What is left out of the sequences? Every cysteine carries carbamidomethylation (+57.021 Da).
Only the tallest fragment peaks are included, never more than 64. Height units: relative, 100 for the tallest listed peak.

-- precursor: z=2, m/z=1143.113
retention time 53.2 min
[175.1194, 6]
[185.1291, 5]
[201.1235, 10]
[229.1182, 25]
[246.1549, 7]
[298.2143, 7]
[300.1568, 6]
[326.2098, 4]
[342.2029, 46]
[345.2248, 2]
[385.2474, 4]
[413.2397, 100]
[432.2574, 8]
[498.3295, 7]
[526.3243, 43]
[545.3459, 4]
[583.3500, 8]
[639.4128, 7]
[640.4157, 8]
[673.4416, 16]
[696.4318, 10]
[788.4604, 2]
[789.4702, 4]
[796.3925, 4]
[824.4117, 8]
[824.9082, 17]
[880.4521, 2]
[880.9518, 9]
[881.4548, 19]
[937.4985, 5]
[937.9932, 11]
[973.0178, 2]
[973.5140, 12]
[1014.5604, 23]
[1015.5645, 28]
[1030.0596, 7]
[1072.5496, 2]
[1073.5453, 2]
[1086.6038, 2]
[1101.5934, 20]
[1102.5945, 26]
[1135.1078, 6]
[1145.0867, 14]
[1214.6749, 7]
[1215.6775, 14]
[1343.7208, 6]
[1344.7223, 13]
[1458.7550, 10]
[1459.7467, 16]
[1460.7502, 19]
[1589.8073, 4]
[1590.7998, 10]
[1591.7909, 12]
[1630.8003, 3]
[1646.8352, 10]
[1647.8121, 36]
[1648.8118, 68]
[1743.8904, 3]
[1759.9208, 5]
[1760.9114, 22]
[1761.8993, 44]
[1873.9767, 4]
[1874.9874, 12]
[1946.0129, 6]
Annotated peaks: y1 +R at 175.1194, y2 +A at 246.1549, y3 +V at 345.2248, y4 +S at 432.2574, y5 +L at 545.3459, y6 +K at 673.4416, y7 +D at 788.4604, y9 +PE at 1014.5604, y10 +S at 1101.5934, y11 +L at 1214.6749, y12 +E at 1343.7208, y13 +D at 1458.7550, y14 +M at 1589.8073, y16^2 +LG at 880.4521, b2 +DI at 229.1182, b3 +I at 342.2029, b4 +A at 413.2397, b5 +I at 526.3243, b6 +L at 639.4128, b7 +G at 696.4318, a2 at 201.1235, a4 at 385.2474, a5 at 498.3295, internal IA at 185.1291, internal IIA at 298.2143, y9+i at 1015.5645, y10+i at 1102.5945, y13+i at 1459.7467, y13+2i at 1460.7502
Sequence: DIIAILGMDELSPEDKLSVAR (99%)
PTMs: none
Molecular formula: C99H169N25O34S
Monoisotopic mass: 2284.1984 Da
Share of listed intensity explained: 53%
Neutral mass: 2284.211 Da

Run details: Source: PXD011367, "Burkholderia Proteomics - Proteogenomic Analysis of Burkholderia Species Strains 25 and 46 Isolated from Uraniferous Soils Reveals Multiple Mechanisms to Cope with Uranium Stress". The origin of the sample is Burkholderia sp. H5.7(2011). Sample details: strain: SRS-46; genome: SAMN08567954; material: cells; treatment: untreated (no uranium); dose: 0 µM uranium; time: 1 day; medium: 4 M medium with 0.04% yeast extract. The peptides result from digestion with trypsin. Instrument for these spectra: Q Exactive.